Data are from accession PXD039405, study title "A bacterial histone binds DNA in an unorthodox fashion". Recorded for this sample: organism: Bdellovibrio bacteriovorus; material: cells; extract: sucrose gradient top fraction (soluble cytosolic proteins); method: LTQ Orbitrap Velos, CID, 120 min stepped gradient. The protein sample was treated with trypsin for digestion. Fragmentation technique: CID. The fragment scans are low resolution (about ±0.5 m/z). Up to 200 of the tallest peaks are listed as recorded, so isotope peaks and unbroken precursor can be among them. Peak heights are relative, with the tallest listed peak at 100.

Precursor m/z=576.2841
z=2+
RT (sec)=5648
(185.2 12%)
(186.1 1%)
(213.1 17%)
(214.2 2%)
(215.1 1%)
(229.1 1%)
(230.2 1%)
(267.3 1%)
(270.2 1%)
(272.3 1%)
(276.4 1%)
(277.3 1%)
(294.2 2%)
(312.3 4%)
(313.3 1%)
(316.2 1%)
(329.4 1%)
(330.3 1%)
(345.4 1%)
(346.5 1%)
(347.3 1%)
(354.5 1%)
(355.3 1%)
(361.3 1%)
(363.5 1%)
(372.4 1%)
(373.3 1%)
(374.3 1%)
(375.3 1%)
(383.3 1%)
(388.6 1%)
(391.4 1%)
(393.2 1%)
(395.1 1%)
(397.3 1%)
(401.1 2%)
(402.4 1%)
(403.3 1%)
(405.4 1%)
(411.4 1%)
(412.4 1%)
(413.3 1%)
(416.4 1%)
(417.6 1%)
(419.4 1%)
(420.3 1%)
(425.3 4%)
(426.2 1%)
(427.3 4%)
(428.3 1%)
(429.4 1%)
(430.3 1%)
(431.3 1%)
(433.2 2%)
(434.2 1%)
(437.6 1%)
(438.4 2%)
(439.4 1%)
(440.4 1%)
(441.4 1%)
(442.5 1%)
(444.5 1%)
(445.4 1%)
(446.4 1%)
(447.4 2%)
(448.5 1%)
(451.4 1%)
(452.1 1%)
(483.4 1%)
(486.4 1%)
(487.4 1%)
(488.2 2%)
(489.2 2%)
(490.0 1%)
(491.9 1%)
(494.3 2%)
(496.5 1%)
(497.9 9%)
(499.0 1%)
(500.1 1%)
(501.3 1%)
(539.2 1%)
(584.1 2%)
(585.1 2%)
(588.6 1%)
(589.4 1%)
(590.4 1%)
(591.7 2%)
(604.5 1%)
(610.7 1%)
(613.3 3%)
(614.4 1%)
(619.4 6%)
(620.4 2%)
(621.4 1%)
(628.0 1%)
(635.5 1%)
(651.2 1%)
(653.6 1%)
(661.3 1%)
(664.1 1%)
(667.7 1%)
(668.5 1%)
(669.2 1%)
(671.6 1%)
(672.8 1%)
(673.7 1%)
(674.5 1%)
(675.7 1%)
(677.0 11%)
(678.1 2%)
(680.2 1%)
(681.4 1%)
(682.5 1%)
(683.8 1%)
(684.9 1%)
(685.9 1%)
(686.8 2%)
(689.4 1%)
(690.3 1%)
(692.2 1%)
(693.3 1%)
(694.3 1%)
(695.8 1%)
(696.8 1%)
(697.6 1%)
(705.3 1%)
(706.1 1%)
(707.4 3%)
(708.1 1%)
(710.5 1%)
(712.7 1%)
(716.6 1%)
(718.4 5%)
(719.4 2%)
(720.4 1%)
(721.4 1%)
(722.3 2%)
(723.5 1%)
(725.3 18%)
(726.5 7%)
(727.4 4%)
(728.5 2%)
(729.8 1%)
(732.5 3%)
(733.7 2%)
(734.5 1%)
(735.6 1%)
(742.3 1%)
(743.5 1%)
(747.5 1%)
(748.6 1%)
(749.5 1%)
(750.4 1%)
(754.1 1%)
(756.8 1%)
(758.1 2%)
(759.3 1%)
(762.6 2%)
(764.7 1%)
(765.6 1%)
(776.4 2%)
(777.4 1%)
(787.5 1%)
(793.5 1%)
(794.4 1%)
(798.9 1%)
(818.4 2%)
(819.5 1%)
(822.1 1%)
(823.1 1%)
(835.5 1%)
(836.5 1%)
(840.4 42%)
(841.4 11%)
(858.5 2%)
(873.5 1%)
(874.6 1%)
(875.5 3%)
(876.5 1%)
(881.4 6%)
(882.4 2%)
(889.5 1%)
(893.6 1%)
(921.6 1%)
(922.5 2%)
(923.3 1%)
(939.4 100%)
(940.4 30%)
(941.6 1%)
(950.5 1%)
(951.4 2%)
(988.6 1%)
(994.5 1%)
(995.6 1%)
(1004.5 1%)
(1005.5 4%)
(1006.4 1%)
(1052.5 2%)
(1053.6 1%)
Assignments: 185.2 a(2); 213.1 b(2); 312.3 b(3); 425.3 y(3); 426.2 y(3) isotope; 427.3 b(4); 428.3 b(4) isotope; 613.3 b(5); 614.4 b(5) isotope; 707.4 y(5)-H2O; 725.3 y(5); 726.5 y(5) isotope; 727.4 b(6); 728.5 b(6) isotope; 840.4 y(6); 841.4 y(6) isotope; 858.5 b(7); 939.4 y(7); 940.4 y(7) isotope; 1005.5 b(8); 1006.4 b(8) isotope
Plausible peptides:
1) VIVDWNMM(+15.99)K | 95%
Molecular formula: C51H82N12O14S2
Calculated monoisotopic mass: 1150.5515 Da
Bonds covered: 7 of 8
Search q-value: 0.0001
From protein: Cyclic nucleotide-binding domain-containing protein (B9G79_04845, A0A1Z3N652)
Protein positions: 152-160
Taxon: Bdellovibrio bacteriovorus
Measured neutral mass: 1150.554 Da
Order taken from the database: V1-I2